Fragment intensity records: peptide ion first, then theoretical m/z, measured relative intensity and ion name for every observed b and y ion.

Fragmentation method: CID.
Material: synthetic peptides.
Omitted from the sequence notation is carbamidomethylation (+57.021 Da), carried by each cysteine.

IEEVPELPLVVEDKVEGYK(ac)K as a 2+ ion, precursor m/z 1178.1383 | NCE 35
372.1765 4% "b3+"
471.2449 4% "b4+"
537.3031 6% "y4+"
666.3457 6% "y5+"
697.3403 3% "b6+"
765.4141 3% "y6+"
773.4298 8% "y13++"
810.4244 8% "b7+"
829.9718 7% "y14++"
893.5091 12% "y7+"
894.4931 5% "y15++"
909.9904 1% "b16++"
943.0195 100% "y16++"
992.5537 18% "y17++"
1008.5360 5% "y8+"
1020.5612 3% "b9+"
1057.0750 5% "y18++"
1105.0856 2% "b19++"
1119.6296 5% "b10+"
1121.5963 3% "y19++"
1137.5786 13% "y9+"
1218.6980 4% "b11+"
1236.6471 18% "y10+"
1335.7155 6% "y11+"
1448.7996 2% "y12+"
1462.7676 2% "b13+"
1545.8523 58% "y13+"
1658.9364 8% "y14+"
1689.9309 3% "b15+"
1787.9790 2% "y15+"
1818.9735 4% "b16+"
1885.0317 27% "y16+"

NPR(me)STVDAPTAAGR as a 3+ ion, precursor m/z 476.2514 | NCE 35
232.1404 3% "y2+"
285.6534 4% "b5++"
286.6612 68% "y6++"
303.1775 8% "y3+"
322.1797 9% "y7++"
335.1876 10% "b6++"
374.2146 12% "y4+"
379.6932 7% "y8++"
392.7010 14% "b7++"
428.2196 100% "b8++"
469.2518 4% "b4+"
527.2698 8% "b10++"
562.7884 7% "b11++"
570.2994 5% "b5+"
572.3151 53% "y6+"
598.3069 6% "b12++"
643.3522 4% "y7+"
656.8521 1% "y13++"
669.3679 12% "b6+"
758.3792 11% "y8+"
784.3948 14% "b7+"
855.4319 33% "b8+"
857.4476 2% "y9+"

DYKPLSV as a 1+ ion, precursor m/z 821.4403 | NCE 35
279.0975 1% "b2+"
318.2024 1% "y3+"
407.1925 8% "b3+"
415.2551 100% "y4+"
504.2453 5% "b4+"
543.3501 25% "y5+"
617.3293 36% "b5+"
704.3614 46% "b6+"
706.4134 94% "y6+"

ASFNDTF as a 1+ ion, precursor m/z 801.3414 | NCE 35
420.1878 8% "b4+"
496.2038 6% "y4+"
535.2147 50% "b5+"
636.2624 100% "b6+"
643.2722 19% "y5+"
730.3043 3% "y6+"

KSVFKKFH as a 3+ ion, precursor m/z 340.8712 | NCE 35
156.0768 6% "y1+"
216.1343 9% "b2+"
280.1712 2% "y4++"
303.1452 5% "y2+"
353.7054 6% "y5++"
359.7342 2% "b6++"
403.2396 9% "y6++"
431.2401 9% "y3+"
433.2683 25% "b7++"
446.7556 100% "y7++"
462.2711 2% "b4+"
559.3351 2% "y4+"
590.3661 2% "b5+"

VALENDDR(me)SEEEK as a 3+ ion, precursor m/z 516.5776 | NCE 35
171.1128 6% "b2+"
276.1554 2% "y2+"
284.1969 2% "b3+"
413.2395 1% "b4+"
453.7118 12% "y7++"
464.2302 1% "b8++"
507.7462 17% "b9++"
511.2253 3% "y8++"
568.2467 9% "y9++"
632.7680 25% "y10++"
636.7888 5% "b11++"
642.3093 3% "b6+"
689.3101 100% "y11++"
724.8286 35% "y12++"

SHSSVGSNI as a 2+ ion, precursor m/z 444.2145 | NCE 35
132.1019 13% "y1+"
200.0848 37% "b4++"
225.0982 8% "b2+"
246.1448 45% "y2+"
312.1302 5% "b3+"
321.6457 13% "b7++"
333.1768 13% "y3+"
378.6672 47% "b8++"
390.1983 45% "y4+"
399.1623 21% "b4+"
400.6985 8% "y8++"
489.2667 11% "y5+"
498.2307 47% "b5+"
555.2521 18% "b6+"
642.2842 58% "b7+"
663.3308 5% "y7+"
756.3271 100% "b8+"

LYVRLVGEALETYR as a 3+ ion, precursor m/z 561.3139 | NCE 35
175.1190 5% "y1+"
220.1186 2% "y3++"
277.1547 14% "b2+"
284.6399 1% "y4++"
323.2078 2% "b5++"
338.1823 15% "y2+"
341.1819 15% "y5++"
372.7420 15% "b6++"
376.2231 3% "b3+"
376.7005 8% "y6++"
401.2527 3% "b7++"
439.2299 50% "y3+"
441.2218 2% "y7++"
465.7740 20% "b8++"
469.7325 11% "y8++"
501.2926 81% "b9++"
519.2667 4% "y9++"
532.3242 19% "b4+"
568.2725 89% "y4+"
622.3559 40% "b11++"
645.4083 8% "b5+"
653.8593 5% "y11++"
672.8797 23% "b12++"
681.3566 48% "y5+"
703.3936 100% "y12++"
744.4767 19% "b6+"
752.3937 16% "y6+"
754.4114 4% "b13++"
784.9252 14% "y13++"
801.4981 5% "b7+"
881.4363 2% "y7+"
930.5407 13% "b8+"
938.4578 17% "y8+"
1001.5778 36% "b9+"
1114.6619 4% "b10+"

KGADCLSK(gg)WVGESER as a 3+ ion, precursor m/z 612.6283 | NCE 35
257.1608 1% "b3+"
260.6217 1% "y4++"
338.6667 1% "y6++"
366.6709 1% "b7++"
372.1878 5% "b4+"
391.1936 9% "y3+"
431.7063 4% "y7++"
487.7398 6% "b8++"
520.2361 9% "y4+"
532.2184 4% "b5+"
552.7753 8% "y8++"
577.2576 100% "y5+"
580.7795 36% "b9++"
596.2913 8% "y9++"
630.3137 49% "b10++"
645.3025 22% "b6+"
652.8333 2% "y10++"
658.8244 5% "b11++"
676.3260 37% "y6+"
723.3457 5% "b12++"
732.3345 17% "b7+"
766.8618 3% "b13++"
790.3621 1% "y12++"
825.8807 3% "y13++"
831.3831 4% "b14++"
854.3914 12% "y14++"
862.4053 19% "y7+"
974.4724 6% "b8+"
1160.5518 1% "b9+"

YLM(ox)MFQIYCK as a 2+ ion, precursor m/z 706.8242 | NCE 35
277.1547 14% "b2+"
307.1435 26% "y2+"
424.1901 36% "b3+"
470.2068 74% "y3+"
555.2305 14% "b4+"
568.7505 100% "y8++"
583.2908 44% "y4+"
625.2925 18% "y9++"
711.3494 10% "y5+"
830.3575 26% "b6+"
858.4178 58% "y6+"
943.4416 58% "b7+"
989.4583 86% "y7+"
1106.5049 24% "b8+"
1136.4938 76% "y8+"
1249.5778 4% "y9+"
1266.5356 26% "b9+"

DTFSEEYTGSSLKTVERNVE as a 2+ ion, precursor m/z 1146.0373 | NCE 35
517.2729 13% "y4+"
580.2249 7% "b5+"
587.8250 2% "y10++"
646.3155 12% "y5+"
659.8517 3% "y12++"
709.2675 5% "b6+"
710.3755 3% "y13++"
745.3839 11% "y6+"
773.8490 3% "b14++"
791.9072 5% "y14++"
823.3832 3% "b15++"
846.4316 33% "y7+"
856.4285 14% "y15++"
872.3309 5% "b7+"
887.9045 3% "b16++"
920.9498 9% "y16++"
964.4658 15% "y17++"
965.9551 11% "b17++"
973.3785 5% "b8+"
974.5266 34% "y8+"
1022.9766 10% "b18++"
1030.4000 7% "b9+"
1038.0000 9% "y18++"
1072.5107 79% "b19++"
1087.6106 44% "y9+"
1088.5238 100% "y19++"
1117.4320 15% "b10+"
1174.6426 11% "y10+"
1204.4641 1% "b11+"
1261.6747 10% "y11+"
1317.5481 1% "b12+"
1318.6962 29% "y12+"
1419.7438 31% "y13+"
1445.6431 5% "b13+"
1546.6908 9% "b14+"
1582.8071 13% "y14+"
1645.7592 4% "b15+"
1711.8497 12% "y15+"
1774.8018 6% "b16+"
1840.8923 1% "y16+"
1927.9243 2% "y17+"

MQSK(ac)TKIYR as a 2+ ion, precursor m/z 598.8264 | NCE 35
175.1190 3% "y1+"
260.1064 31% "b2+"
338.1823 26% "y2+"
340.7081 5% "y5++"
347.1384 4% "b3+"
425.7609 5% "y6++"
451.2664 22% "y3+"
469.2769 52% "y7++"
511.7706 5% "b8++"
517.2439 4% "b4+"
533.3062 24% "y8++"
579.3613 19% "y4+"
618.2916 6% "b5+"
680.4090 34% "y5+"
746.3865 2% "b6+"
850.5145 19% "y6+"
859.4706 14% "b7+"
937.5466 100% "y7+"
1022.5339 11% "b8+"
1065.6051 5% "y8+"

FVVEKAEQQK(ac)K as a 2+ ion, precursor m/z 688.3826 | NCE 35
247.1441 22% "b2+"
302.1787 6% "b5++"
317.2183 14% "y2+"
346.2125 10% "b3+"
387.2112 3% "y6++"
445.2769 7% "y3+"
451.2587 14% "y7++"
475.2551 16% "b4+"
515.7800 18% "y8++"
565.3142 100% "y9++"
573.3355 28% "y4+"
603.3501 8% "b5+"
614.8484 8% "y10++"
615.3299 13% "b10++"
674.3872 21% "b6+"
702.3781 30% "y5+"
773.4152 100% "y6+"
803.4298 21% "b7+"
901.5101 53% "y7+"
931.4883 13% "b8+"
1030.5527 37% "y8+"
1059.5470 11% "b9+"
1129.6212 31% "y9+"
1229.6525 15% "b10+"

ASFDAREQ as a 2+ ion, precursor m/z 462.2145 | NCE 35
147.0764 3% "y1+"
159.0764 12% "b2+"
276.1190 4% "y2+"
306.1448 3% "b3+"
383.1799 100% "y6++"
389.1799 1% "b7++"
421.1718 20% "b4+"
426.6960 20% "y7++"
432.2201 20% "y3+"
492.2089 5% "b5+"
503.2572 34% "y4+"
618.2842 57% "y5+"
648.3100 10% "b6+"
765.3526 44% "y6+"
777.3526 15% "b7+"
852.3846 3% "y7+"